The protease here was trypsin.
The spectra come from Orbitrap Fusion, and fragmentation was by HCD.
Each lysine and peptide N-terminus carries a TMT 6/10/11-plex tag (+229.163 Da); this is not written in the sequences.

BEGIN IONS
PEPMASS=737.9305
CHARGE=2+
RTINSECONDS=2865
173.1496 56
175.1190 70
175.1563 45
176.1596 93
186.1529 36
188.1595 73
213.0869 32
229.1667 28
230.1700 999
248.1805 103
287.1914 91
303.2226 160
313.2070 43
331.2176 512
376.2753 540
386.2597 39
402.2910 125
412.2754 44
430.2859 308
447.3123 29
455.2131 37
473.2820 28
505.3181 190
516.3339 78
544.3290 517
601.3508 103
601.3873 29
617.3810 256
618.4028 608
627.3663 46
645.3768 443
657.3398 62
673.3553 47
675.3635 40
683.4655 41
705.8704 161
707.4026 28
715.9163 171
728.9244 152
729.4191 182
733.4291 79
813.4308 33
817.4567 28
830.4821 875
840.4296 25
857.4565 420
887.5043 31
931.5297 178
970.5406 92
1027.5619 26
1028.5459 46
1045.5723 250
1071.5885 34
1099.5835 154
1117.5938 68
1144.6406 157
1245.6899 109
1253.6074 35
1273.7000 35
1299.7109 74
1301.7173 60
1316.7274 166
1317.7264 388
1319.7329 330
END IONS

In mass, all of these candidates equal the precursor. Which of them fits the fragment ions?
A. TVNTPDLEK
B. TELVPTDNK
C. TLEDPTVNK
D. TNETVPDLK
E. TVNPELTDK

(A)
For the b and y ions, the match counts are 15 for A, 4 for B, 4 for C, 5 for D and 8 for E.

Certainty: secure
Labelled peaks: 213.0869 int(PD); 230.1700 tag ion; 303.2226 a1+; 331.2176 b1+; 376.2753 y1+; 402.2910 a2+; 412.2754 b2-H2O+; 430.2859 b2+; 455.2131 int(PDLE); 505.3181 y2+; 516.3339 a3+; 544.3290 b3+; 617.3810 a4+; 618.4028 y3+; 627.3663 b4-H2O+; 645.3768 b4+; 728.9244 precursor-H2O++; 729.4191 precursor-NH3++; 733.4291 y4+; 830.4821 y5+; 840.4296 b6-NH3+; 857.4565 b6+; 931.5297 y6+; 970.5406 b7+; 1027.5619 y7-H2O+; 1028.5459 y7-NH3+; 1045.5723 y7+; 1071.5885 a8+; 1099.5835 b8+; 1144.6406 y8+